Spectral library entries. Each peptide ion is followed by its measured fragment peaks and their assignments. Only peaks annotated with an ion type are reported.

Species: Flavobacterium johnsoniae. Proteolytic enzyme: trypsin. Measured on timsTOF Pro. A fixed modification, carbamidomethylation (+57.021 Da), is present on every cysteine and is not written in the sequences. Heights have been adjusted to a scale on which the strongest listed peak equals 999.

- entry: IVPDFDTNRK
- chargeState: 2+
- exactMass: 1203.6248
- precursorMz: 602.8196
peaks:
286.191|17 "y(2)-17",
448.216|32 "y(7)^2+",
479.176|19 "DFDT internal",
615.320|17 "y(5)-18",
633.341|21 "y(5)",
780.396|77 "y(6)",
895.432|55 "y(7)",
974.461|57 "y(8)-18",
992.479|999 "y(8)",
1091.544|64 "y(9)"
END
Confidence: 99%

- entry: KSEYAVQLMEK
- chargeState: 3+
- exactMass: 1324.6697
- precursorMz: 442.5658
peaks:
407.194|710 "y(3)",
490.236|233 "b(4)-18",
502.236|313 "QLME internal",
508.243|283 "b(4)",
520.276|999 "y(4)",
551.281|551 "a(5)",
561.267|600 "b(5)-18",
579.276|422 "b(5)",
630.330|200 "y(5)-18",
631.310|597 "y(5)-17",
648.343|348 "y(5)",
747.409|372 "y(6)",
818.447|157 "y(7)"
END
Confidence: 99%

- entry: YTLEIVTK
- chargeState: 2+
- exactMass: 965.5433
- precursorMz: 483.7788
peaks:
237.124|34 "a(2)",
247.105|137 "b(2)-18",
248.162|74 "y(2)",
344.183|121 "TLE internal",
347.225|275 "y(3)",
356.216|74 "LEI internal",
360.190|36 "b(3)-18",
457.262|148 "TLEI internal",
460.312|320 "y(4)",
475.274|73 "precursor-17^2+",
589.356|756 "y(5)",
702.441|999 "y(6)",
785.478|77 "y(7)-18",
803.480|917 "y(7)"
END
Confidence: 99%